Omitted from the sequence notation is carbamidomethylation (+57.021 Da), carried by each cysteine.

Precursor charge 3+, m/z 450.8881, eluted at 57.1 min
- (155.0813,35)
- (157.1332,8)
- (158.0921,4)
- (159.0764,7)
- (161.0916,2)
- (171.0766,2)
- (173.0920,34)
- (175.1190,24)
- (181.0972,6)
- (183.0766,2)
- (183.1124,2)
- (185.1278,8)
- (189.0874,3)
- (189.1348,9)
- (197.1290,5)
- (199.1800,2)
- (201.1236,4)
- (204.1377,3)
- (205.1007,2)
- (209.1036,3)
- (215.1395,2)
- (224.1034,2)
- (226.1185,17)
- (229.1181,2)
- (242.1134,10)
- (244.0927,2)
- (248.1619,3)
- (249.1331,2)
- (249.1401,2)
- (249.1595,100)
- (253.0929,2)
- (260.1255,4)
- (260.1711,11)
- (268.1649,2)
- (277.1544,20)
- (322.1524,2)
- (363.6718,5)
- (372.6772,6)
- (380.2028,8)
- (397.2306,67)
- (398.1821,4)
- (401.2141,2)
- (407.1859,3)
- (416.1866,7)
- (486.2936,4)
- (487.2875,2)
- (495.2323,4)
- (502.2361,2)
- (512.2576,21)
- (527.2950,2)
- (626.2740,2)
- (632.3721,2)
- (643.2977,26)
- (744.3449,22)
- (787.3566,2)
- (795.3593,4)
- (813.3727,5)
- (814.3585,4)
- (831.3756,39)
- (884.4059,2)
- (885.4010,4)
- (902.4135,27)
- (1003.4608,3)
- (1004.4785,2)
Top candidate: YLATASTMDHAR[Methyl]
ID confidence: highly likely
Modifications: methylation on R12
Elemental formula: C57H91N17O19S
Theoretical neutral mass: 1349.6398 Da
Precursor mass error: +2.0 ppm
Bond coverage: 10 of 11
From protein: Myelin basic protein (Mbp, P04370)
Species: Mus musculus
Precursor neutral mass: 1349.642 Da
Order taken from the database: Y1-L2
Peak annotations: 189.1348 (y1) | 260.1711 (y2) | 397.2306 (y3) | 512.2576 (y4) | 643.2977 (y5) | 322.1524 (y5²⁺) | 744.3449 (y6) | 372.6772 (y6²⁺) | 831.3756 (y7) | 902.4135 (y8) | 1003.4608 (y9) | 502.2361 (y9²⁺) | 277.1544 (b2) | 380.2028 (y3-NH3) | 495.2323 (y4-NH3) | 626.2740 (y5-NH3) | 363.6718 (y6-H2O²⁺) | 813.3727 (y7-H2O) | 814.3585 (y7-NH3) | 407.1859 (y7-H2O²⁺) | 884.4059 (y8-H2O) | 249.1595 (a2) | 155.0813 (internal-AT-H2O) | 157.1332 (internal-LA-CO) | 159.0764 (internal-AS) | 161.0916 (internal-ST-CO) | 171.0766 (internal-ST-H2O) | 173.0920 (internal-AT) | 185.1278 (internal-LA) | 189.0874 (internal-ST) | 209.1036 (internal-HA) | 242.1134 (internal-TAS-H2O) | 253.0929 (internal-DH) | 260.1255 (internal-TAS)

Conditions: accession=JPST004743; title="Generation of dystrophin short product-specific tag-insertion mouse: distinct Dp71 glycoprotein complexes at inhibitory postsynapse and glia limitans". The origin of the sample is Mus musculus. The study built a mouse with a hemagglutinin (HA) tag inserted specifically into the short dystrophin product Dp71, to follow native Dp71 expression in the brain. Anti-HA pull-downs were used to find Dp71 binding partners in synaptic and glial complexes. The one run deposited comes from the tag-insertion (transgenic) mouse. The peptides come from proteins digested with trypsin. Mass spectrometer Q Exactive, fragmentation HCD.